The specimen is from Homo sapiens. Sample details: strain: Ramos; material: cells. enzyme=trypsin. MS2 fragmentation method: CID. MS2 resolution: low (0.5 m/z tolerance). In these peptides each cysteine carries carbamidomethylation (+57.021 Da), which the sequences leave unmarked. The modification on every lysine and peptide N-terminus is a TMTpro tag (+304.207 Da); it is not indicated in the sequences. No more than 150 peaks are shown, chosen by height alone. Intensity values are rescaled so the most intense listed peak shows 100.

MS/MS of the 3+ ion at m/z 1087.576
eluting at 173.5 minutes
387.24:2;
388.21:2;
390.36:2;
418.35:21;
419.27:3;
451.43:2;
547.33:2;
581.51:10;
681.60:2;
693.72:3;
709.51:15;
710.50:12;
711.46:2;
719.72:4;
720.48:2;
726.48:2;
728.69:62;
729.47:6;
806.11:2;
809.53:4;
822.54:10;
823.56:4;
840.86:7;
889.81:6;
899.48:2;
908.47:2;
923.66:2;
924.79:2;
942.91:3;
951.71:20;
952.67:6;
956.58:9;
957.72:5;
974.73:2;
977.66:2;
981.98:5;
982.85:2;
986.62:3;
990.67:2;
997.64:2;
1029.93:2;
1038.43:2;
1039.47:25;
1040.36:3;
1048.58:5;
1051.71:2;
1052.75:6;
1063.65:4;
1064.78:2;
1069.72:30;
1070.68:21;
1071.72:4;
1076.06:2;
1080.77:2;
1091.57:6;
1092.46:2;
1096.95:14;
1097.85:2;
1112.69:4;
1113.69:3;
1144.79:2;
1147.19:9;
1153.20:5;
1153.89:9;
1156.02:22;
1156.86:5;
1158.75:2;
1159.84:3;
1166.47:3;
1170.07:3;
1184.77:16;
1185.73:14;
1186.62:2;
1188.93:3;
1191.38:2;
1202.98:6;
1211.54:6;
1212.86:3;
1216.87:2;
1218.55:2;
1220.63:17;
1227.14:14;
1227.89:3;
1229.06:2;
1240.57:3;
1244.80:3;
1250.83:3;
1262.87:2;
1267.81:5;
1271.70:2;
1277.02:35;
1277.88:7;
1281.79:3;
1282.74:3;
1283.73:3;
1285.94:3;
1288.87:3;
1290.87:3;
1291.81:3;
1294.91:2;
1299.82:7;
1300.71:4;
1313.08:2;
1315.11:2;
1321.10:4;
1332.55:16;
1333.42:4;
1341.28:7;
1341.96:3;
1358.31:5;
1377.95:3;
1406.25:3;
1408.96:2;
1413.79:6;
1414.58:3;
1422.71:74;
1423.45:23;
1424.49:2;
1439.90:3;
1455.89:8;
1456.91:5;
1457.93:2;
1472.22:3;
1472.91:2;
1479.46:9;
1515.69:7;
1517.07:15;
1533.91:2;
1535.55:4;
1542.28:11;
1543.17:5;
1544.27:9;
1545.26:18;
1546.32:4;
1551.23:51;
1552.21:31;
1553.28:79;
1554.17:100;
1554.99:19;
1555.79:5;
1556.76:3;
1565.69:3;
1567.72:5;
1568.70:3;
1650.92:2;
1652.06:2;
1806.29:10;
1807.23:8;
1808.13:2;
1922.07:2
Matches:
  LYQLEEPLSSILDRDDIFVYEVSGR - 99%
Elemental formula: C141[13C]7H231N33[15N]2O47; Theoretical neutral mass: 3259.6937 Da; Explained intensity: 34%; Backbone bonds with an ion: 16 of 24; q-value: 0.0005; From protein: Ubiquitin carboxyl-terminal hydrolase 11 (USP11, P51784); Neutral mass: 3259.706 Da; Order not fixed by the main ion series: L1-Y2, E6-L8, S10-D13, V22-G24
Annotation:
418.35 → y4
419.27 → y4 iso1
547.33 → y5
581.51 → b2
709.51 → b3
710.50 → y6
711.46 → y6 iso1
728.69 → y12²⁺
809.53 → y7
822.54 → b4
823.56 → b4 iso1
951.71 → b5
952.67 → b5 iso1
956.58 → y8
957.72 → y8 iso1
1039.47 → b15²⁺
1051.71 → y9-H2O
1063.65 → b6-NH3
1064.78 → b6-NH3 iso1
1069.72 → y9
1070.68 → y9 iso1
1096.95 → b16²⁺
1156.02 → y20²⁺
1184.77 → y10
1185.73 → y10 iso1
1227.14 → b18²⁺
1277.02 → y22²⁺
1290.87 → b8
1291.81 → b8 iso1
1299.82 → y11
1300.71 → y11 iso1
1377.95 → b9
1455.89 → y12
1456.91 → y12 iso1
1544.27 → b24²⁺